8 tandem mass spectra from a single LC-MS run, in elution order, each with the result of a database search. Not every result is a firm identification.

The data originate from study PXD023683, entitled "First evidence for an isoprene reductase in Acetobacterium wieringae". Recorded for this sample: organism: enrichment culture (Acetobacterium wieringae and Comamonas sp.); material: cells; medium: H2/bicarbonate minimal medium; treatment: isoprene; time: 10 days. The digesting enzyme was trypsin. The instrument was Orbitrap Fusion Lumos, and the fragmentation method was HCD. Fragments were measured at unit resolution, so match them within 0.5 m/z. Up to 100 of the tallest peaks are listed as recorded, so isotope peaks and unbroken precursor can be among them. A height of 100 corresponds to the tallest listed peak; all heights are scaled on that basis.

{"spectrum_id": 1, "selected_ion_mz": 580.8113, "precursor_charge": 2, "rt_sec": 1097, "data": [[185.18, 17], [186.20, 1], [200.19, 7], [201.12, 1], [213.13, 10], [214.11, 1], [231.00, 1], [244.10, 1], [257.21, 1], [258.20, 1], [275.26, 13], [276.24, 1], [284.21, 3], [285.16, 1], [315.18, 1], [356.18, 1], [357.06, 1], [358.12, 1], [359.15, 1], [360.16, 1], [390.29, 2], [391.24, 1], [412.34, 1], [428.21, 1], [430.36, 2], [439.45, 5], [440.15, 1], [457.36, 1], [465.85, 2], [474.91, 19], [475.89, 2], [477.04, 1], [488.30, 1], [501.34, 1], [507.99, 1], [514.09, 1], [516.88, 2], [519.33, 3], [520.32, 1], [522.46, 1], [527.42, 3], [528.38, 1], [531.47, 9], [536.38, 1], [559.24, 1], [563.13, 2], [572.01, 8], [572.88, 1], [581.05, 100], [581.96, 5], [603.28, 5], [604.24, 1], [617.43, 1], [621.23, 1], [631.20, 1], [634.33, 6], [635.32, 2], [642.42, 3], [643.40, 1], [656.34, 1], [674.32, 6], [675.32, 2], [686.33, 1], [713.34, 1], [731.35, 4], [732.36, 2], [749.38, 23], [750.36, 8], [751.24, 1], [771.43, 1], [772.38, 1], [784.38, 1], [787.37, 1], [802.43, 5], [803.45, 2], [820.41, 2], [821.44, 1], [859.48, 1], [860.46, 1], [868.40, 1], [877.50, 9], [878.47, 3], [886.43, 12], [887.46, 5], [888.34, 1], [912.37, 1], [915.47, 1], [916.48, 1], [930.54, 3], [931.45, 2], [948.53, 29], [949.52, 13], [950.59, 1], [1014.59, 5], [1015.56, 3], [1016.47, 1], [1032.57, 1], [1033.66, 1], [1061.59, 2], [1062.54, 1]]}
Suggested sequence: VIAKN[Deamidated]DEDKK (prob. 0.98)
Identified fragments:
| m/z | ion |
|---|---|
| 275.26 | y2 |
| 390.29 | y3 |
| 519.33 | y4 |
| 634.33 | y5 |
| 749.38 | y6 |
| 877.50 | y7 |
| 439.45 | y7^2 |
| 948.53 | y8 |
| 474.91 | y8^2 |
| 1061.59 | y9 |
| 531.47 | y9^2 |
| 213.13 | b2 |
| 284.21 | b3 |
| 412.34 | b4 |
| 527.42 | b5 |
| 642.42 | b6 |
| 771.43 | b7 |
| 886.43 | b8 |
| 1014.59 | b9 |
| 257.21 | y2-H2O |
| 501.34 | y4-H2O |
| 617.43 | y5-NH3 |
| 731.35 | y6-H2O |
| 859.48 | y7-H2O |
| 430.36 | y7-H2O^2 |
| 930.54 | y8-H2O |
| 868.40 | b8-H2O |
| 185.18 | a2 |
| 572.01 | precursor-H2O^2 |
| 391.24 | y3 13C |
| 520.32 | y4 13C |
| 528.38 | b5 13C |
| 635.32 | y5 13C |
| 643.40 | b6 13C |
| 750.36 | y6 13C |
| 772.38 | b7 13C |
| 878.47 | y7 13C |
| 887.46 | b8 13C |
| 949.52 | y8 13C |
| 1015.56 | b9 13C |
| 1062.54 | y9 13C |

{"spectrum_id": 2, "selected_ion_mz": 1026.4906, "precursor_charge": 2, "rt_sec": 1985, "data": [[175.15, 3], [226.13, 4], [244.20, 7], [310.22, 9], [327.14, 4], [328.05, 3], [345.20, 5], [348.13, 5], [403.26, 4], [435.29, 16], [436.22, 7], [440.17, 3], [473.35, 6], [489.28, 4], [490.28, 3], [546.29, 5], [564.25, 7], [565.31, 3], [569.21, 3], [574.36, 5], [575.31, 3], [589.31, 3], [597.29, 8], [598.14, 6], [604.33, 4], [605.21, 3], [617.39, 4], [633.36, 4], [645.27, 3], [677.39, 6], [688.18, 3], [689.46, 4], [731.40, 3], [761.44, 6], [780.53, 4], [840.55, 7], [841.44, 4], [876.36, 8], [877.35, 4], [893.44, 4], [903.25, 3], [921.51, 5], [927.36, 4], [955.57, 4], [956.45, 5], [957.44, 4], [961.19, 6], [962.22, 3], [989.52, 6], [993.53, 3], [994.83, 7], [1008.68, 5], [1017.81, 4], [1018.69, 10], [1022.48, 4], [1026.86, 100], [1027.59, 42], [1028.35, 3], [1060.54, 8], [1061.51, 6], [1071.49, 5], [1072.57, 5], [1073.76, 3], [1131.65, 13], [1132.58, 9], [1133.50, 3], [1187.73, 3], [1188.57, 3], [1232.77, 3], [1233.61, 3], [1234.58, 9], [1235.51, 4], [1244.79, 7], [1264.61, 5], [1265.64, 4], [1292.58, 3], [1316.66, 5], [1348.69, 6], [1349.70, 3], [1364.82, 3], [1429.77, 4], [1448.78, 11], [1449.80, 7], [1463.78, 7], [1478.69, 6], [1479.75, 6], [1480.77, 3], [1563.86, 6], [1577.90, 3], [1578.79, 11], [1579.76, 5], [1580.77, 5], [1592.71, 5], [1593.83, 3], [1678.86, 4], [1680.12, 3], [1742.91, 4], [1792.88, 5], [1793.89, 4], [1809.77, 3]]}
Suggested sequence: MKNDN[Deamidated]GFIAALDQSGGSTPK (prob. 0.35); else MKN[Deamidated]DNGFIAALDQSGGSTPK (prob. 0.30)
Same sequence; the site is what is uncertain.
Identified fragments (top candidate):
| m/z | ion |
|---|---|
| 244.20 | y2 |
| 345.20 | y3 |
| 546.29 | y6 |
| 633.36 | y7 |
| 761.44 | y8 |
| 876.36 | y9 |
| 989.52 | y10 |
| 1060.54 | y11 |
| 1131.65 | y12 |
| 1244.79 | y13 |
| 1448.78 | y15 |
| 1563.86 | y16 |
| 1678.86 | y17 |
| 1792.88 | y18 |
| 961.19 | y19^2 |
| 604.33 | b5 |
| 921.51 | b8 |
| 226.13 | y2-H2O |
| 893.44 | a8 |
| 1017.81 | precursor-H2O^2 |
| 877.35 | y9 13C |
| 1061.51 | y11 13C |
| 1132.58 | y12 13C |
| 1449.80 | y15 13C |
| 1793.89 | y18 13C |

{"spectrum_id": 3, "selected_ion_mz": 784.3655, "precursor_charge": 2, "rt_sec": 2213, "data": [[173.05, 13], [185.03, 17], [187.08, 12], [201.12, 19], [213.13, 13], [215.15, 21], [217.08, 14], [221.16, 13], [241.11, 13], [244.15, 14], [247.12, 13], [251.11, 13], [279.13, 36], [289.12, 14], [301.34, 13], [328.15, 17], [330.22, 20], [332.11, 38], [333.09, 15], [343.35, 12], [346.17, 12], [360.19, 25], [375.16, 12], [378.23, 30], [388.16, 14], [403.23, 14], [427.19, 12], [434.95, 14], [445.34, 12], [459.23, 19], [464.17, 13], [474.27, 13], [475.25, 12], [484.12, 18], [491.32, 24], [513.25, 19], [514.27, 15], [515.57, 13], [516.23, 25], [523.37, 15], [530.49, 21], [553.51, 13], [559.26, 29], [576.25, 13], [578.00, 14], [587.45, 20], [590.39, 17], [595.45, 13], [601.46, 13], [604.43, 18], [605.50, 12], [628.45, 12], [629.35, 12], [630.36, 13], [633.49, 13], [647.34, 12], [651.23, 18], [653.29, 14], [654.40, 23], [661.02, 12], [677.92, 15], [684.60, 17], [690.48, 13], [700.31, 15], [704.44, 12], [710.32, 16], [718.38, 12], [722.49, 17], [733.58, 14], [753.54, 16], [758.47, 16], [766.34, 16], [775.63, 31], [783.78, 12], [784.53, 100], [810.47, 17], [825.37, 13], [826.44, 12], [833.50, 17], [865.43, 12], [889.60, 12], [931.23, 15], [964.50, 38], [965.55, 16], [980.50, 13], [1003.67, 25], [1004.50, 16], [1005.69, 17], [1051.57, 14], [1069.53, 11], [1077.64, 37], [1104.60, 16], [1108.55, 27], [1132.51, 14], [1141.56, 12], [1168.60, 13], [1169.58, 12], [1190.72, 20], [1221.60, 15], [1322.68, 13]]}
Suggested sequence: SSNFENMELIRPM (prob. 0.90)
Identified fragments:
| m/z | ion |
|---|---|
| 247.12 | y2 |
| 403.23 | y3 |
| 516.23 | y4 |
| 629.35 | y5 |
| 758.47 | y6 |
| 889.60 | y7 |
| 1003.67 | y8 |
| 1132.51 | y9 |
| 289.12 | b3 |
| 775.63 | precursor-H2O^2 |
| 1004.50 | y8 13C |

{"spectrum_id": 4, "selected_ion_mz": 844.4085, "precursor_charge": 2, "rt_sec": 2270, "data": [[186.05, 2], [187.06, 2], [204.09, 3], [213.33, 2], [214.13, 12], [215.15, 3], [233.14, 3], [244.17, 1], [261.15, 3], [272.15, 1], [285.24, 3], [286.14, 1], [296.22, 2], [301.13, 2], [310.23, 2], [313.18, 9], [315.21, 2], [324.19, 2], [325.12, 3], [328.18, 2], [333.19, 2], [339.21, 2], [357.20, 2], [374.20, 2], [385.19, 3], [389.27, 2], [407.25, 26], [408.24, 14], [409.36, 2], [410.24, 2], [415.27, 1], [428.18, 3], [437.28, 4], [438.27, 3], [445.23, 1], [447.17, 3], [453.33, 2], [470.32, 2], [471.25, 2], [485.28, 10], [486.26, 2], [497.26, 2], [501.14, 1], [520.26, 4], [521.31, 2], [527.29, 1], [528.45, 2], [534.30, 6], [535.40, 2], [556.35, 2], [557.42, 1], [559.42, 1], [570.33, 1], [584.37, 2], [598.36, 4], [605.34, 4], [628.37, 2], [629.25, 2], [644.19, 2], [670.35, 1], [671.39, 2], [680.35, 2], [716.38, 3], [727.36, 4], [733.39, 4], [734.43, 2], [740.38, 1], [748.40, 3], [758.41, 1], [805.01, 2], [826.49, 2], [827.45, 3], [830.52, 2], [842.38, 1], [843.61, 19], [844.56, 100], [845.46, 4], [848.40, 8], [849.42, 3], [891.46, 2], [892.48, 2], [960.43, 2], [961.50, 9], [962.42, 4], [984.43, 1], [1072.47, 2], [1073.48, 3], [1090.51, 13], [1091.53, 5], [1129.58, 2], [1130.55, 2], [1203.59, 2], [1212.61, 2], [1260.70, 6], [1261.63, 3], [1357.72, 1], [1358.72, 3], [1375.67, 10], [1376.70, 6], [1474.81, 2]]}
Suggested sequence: [Carbamyl]-GLVDGLELDQASNEGK (prob. 0.90)
Identified fragments:
| m/z | ion |
|---|---|
| 204.09 | y2 |
| 333.19 | y3 |
| 447.17 | y4 |
| 534.30 | y5 |
| 605.34 | y6 |
| 733.39 | y7 |
| 848.40 | y8 |
| 961.50 | y9 |
| 1090.51 | y10 |
| 1203.59 | y11 |
| 1260.70 | y12 |
| 1375.67 | y13 |
| 1474.81 | y14 |
| 214.13 | b2 |
| 313.18 | b3 |
| 428.18 | b4 |
| 485.28 | b5 |
| 598.36 | b6 |
| 727.36 | b7 |
| 315.21 | y3-H2O |
| 716.38 | y7-NH3 |
| 1072.47 | y10-H2O |
| 1073.48 | y10-NH3 |
| 1357.72 | y13-H2O |
| 1358.72 | y13-NH3 |
| 296.22 | b3-NH3 |
| 285.24 | a3 |
| 570.33 | a6 |
| 486.26 | b5 13C |
| 535.40 | y5 13C |
| 734.43 | y7 13C |
| 849.42 | y8 13C |
| 962.42 | y9 13C |
| 1091.53 | y10 13C |
| 1261.63 | y12 13C |
| 1376.70 | y13 13C |

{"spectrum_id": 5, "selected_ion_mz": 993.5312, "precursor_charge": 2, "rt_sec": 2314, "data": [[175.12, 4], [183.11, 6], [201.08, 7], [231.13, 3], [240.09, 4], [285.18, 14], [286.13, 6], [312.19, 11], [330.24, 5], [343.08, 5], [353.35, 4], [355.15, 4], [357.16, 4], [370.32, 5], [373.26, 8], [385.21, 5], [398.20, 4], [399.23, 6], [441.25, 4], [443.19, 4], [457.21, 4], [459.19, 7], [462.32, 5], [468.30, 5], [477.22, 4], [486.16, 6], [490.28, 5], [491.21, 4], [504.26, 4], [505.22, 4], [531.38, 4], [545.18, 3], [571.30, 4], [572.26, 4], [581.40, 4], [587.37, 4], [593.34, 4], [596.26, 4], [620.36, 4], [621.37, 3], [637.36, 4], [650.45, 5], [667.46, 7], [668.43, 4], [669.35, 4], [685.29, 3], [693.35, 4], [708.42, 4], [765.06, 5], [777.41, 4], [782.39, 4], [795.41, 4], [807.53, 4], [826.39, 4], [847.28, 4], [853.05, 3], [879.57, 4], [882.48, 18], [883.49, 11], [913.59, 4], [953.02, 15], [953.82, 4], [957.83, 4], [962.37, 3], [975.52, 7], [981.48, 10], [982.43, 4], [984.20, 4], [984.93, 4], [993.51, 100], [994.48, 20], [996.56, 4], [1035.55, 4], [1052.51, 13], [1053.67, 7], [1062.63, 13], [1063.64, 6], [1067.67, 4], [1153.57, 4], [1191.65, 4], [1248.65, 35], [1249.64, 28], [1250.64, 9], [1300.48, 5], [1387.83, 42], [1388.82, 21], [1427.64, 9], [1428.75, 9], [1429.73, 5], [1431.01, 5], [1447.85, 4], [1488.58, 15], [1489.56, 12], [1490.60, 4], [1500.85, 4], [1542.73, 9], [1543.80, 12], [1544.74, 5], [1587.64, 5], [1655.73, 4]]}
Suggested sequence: LSGIDIPVEPVTSEQFVR (prob. 0.85)
Identified fragments:
| m/z | ion |
|---|---|
| 175.12 | y1 |
| 1062.63 | y9 |
| 1191.65 | y10 |
| 596.26 | y10^2 |
| 1387.83 | y12 |
| 1500.85 | y13 |
| 201.08 | b2 |
| 486.16 | b5 |
| 795.41 | b8 |
| 531.38 | y4-H2O |
| 183.11 | b2-H2O |
| 240.09 | b3-H2O |
| 353.35 | b4-H2O |
| 468.30 | b5-H2O |
| 581.40 | b6-H2O |
| 777.41 | b8-H2O |
| 571.30 | a6 |
| 1063.64 | y9 13C |
| 1388.82 | y12 13C |

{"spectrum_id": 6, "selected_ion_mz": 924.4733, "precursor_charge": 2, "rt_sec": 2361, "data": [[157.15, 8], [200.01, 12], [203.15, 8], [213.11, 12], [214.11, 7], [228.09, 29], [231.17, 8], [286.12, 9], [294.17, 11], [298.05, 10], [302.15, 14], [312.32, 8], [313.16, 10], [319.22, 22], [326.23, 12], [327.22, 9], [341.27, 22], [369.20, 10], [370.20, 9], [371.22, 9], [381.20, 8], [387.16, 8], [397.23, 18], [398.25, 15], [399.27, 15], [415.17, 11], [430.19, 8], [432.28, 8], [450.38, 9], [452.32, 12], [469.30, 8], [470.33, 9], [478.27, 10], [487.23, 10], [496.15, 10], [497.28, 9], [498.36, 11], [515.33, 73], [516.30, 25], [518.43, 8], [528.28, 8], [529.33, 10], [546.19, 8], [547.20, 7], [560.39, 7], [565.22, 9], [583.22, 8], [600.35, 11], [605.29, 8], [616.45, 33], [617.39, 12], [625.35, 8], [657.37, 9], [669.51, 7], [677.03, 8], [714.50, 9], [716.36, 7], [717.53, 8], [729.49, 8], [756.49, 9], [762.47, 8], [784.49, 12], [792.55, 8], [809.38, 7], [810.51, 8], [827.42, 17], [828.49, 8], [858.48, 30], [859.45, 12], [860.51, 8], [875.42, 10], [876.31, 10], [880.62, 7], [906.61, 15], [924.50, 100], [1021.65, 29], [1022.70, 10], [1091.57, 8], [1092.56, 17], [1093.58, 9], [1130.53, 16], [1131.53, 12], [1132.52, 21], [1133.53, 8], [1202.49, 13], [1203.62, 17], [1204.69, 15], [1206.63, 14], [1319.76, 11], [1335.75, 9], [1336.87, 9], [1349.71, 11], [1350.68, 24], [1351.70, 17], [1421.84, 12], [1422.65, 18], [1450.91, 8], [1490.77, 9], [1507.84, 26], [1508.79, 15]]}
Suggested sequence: [Carbamyl]-AILGDENAYELTPVTAK (prob. 0.75)
Identified fragments:
| m/z | ion |
|---|---|
| 319.22 | y3 |
| 515.33 | y5 |
| 616.45 | y6 |
| 729.49 | y7 |
| 858.48 | y8 |
| 1021.65 | y9 |
| 1092.56 | y10 |
| 1206.63 | y11 |
| 1335.75 | y12 |
| 1507.84 | y14 |
| 228.09 | b2 |
| 341.27 | b3 |
| 398.25 | b4 |
| 756.49 | b7 |
| 827.42 | b8 |
| 302.15 | y3-NH3 |
| 809.38 | b8-H2O |
| 313.16 | a3 |
| 516.30 | y5 13C |
| 617.39 | y6 13C |
| 828.49 | b8 13C |
| 859.45 | y8 13C |
| 1022.70 | y9 13C |
| 1093.58 | y10 13C |
| 1336.87 | y12 13C |
| 1508.79 | y14 13C |

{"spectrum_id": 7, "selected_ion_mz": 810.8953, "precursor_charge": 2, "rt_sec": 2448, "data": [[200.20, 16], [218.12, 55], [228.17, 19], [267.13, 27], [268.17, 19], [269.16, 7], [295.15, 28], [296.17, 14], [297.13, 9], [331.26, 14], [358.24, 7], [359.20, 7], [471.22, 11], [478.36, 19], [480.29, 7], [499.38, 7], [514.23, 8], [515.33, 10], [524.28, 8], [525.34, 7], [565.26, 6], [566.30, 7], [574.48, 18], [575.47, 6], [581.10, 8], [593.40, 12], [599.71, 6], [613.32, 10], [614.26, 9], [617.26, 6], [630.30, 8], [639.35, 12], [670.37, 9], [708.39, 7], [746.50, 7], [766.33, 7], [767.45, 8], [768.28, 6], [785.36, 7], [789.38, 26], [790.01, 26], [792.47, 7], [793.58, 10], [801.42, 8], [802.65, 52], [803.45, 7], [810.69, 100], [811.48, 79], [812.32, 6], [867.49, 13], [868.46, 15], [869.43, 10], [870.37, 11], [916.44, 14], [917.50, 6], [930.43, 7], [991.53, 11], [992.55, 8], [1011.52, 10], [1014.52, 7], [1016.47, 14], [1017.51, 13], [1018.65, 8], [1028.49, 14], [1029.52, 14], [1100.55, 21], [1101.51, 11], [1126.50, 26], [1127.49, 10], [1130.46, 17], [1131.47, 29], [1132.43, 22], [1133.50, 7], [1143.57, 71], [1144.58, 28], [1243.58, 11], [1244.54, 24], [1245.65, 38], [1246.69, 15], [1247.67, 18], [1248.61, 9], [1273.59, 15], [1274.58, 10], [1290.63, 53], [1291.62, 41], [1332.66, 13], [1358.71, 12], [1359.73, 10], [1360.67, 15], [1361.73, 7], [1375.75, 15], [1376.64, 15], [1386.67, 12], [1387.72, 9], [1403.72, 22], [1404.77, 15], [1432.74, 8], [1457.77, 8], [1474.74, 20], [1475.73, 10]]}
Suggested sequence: [Carbamyl]-ALMDRPWDDFIAK (prob. 0.80)
Identified fragments:
| m/z | ion |
|---|---|
| 218.12 | y2 |
| 478.36 | y4 |
| 593.40 | y5 |
| 708.39 | y6 |
| 991.53 | y8 |
| 574.48 | y9^2 |
| 228.17 | b2 |
| 359.20 | b3 |
| 630.30 | b5 |
| 1028.49 | b8 |
| 1143.57 | b9 |
| 1290.63 | b10 |
| 1403.72 | b11 |
| 1474.74 | b12 |
| 1245.65 | y10-NH3 |
| 613.32 | b5-NH3 |
| 1011.52 | b8-NH3 |
| 1126.50 | b9-NH3 |
| 1273.59 | b10-NH3 |
| 1386.67 | b11-NH3 |
| 200.20 | a2 or y2-H2O |
| 331.26 | y3 or a3 |
| 1375.75 | y11-H2O or a11 |
| 992.55 | y8 13C |
| 1127.49 | b9-NH3 13C |
| 1144.58 | b9 13C |
| 1246.69 | y10-NH3 13C |
| 1274.58 | b10-NH3 13C |
| 1291.62 | b10 13C |
| 1387.72 | b11-NH3 13C |
| 1404.77 | b11 13C |
| 1475.73 | b12 13C |

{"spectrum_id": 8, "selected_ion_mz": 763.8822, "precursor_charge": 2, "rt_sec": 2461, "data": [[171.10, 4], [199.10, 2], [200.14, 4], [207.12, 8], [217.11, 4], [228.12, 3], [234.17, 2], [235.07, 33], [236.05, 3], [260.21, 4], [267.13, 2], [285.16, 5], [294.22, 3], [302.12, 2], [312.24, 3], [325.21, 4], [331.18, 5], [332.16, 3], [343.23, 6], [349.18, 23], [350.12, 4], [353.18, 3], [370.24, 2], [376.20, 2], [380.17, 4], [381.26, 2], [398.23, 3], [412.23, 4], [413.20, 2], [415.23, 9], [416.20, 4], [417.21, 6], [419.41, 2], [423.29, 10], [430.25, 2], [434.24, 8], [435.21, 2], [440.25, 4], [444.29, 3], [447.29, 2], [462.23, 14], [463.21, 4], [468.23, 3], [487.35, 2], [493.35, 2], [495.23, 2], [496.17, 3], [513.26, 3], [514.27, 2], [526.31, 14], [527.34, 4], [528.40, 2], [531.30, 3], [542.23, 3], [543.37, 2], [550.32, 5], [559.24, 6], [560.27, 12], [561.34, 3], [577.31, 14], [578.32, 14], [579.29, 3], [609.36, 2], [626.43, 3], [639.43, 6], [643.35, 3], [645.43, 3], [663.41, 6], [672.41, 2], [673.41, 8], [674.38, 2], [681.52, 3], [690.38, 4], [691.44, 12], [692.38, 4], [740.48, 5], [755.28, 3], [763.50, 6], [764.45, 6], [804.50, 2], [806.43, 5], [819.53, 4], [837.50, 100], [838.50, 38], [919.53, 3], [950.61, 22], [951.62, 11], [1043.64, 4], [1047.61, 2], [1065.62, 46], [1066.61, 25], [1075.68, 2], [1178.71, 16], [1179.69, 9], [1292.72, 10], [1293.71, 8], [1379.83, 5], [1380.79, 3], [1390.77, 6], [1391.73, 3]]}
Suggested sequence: M[Oxidation]SNIDIPTLCYLK (prob. 0.99)
Identified fragments:
| m/z | ion |
|---|---|
| 260.21 | y2 |
| 423.29 | y3 |
| 526.31 | y4 |
| 639.43 | y5 |
| 740.48 | y6 |
| 837.50 | y7 |
| 950.61 | y8 |
| 1065.62 | y9 |
| 1178.71 | y10 |
| 1292.72 | y11 |
| 1379.83 | y12 |
| 235.07 | b2 |
| 349.18 | b3 |
| 462.23 | b4 |
| 577.31 | b5 |
| 690.38 | b6 |
| 819.53 | y7-H2O |
| 1047.61 | y9-H2O |
| 217.11 | b2-H2O |
| 331.18 | b3-H2O |
| 444.29 | b4-H2O |
| 559.24 | b5-H2O |
| 560.27 | b5-NH3 |
| 672.41 | b6-H2O |
| 673.41 | b6-NH3 |
| 207.12 | a2 |
| 434.24 | a4 |
| 350.12 | b3 13C |
| 463.21 | b4 13C |
| 527.34 | y4 13C |
| 561.34 | b5-NH3 13C |
| 674.38 | b6-NH3 13C |
| 838.50 | y7 13C |
| 951.62 | y8 13C |
| 1066.61 | y9 13C |
| 1179.69 | y10 13C |
| 1293.71 | y11 13C |